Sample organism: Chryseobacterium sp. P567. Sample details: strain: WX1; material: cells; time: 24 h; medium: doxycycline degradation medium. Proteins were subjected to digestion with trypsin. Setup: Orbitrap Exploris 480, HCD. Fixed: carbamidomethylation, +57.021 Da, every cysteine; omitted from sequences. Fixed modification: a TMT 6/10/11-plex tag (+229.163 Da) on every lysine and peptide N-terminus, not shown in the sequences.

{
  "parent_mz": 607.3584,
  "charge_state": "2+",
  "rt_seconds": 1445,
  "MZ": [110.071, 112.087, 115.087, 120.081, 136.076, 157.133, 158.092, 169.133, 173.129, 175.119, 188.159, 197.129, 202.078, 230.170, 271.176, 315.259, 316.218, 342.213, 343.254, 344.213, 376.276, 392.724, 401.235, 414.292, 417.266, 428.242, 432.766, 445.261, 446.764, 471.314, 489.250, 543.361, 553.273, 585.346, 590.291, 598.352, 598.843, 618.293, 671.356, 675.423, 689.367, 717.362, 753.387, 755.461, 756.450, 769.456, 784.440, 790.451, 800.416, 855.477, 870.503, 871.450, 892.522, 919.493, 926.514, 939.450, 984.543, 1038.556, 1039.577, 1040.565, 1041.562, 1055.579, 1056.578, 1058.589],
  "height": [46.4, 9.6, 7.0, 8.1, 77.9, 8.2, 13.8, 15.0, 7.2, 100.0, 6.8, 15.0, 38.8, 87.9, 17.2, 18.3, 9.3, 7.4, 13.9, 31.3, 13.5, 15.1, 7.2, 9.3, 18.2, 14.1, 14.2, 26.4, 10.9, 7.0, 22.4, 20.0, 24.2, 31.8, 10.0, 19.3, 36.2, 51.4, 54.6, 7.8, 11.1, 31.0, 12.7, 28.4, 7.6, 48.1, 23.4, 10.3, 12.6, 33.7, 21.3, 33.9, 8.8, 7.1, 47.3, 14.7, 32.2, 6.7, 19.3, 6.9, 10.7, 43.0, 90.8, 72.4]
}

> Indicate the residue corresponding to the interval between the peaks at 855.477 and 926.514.
The gap amounts to 71.037; the matching residue is alanine (A) at residue mass 71.037.

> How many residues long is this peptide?
The peptide is 9 residues long.

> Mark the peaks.
175.12	y1+ +R
543.36	y5+
769.46	y7+ +PE
870.50	y8+ +T
344.21	b1+ +N
445.26	b2+ +T
671.36	b4+ +PE
784.44	b5+ +I
855.48	b6+ +A
926.51	b7+ +A
158.09	y1-NH3+
271.18	y2-NH3+
342.21	y3-NH3+
316.22	a1+
417.27	a2+
756.45	a5+
598.35	prec-H2O++
598.84	prec-NH3++
112.09	imm R-NH3
230.17	tag ion

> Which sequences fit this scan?
NTPEIAAIR
Estimated confidence: 99%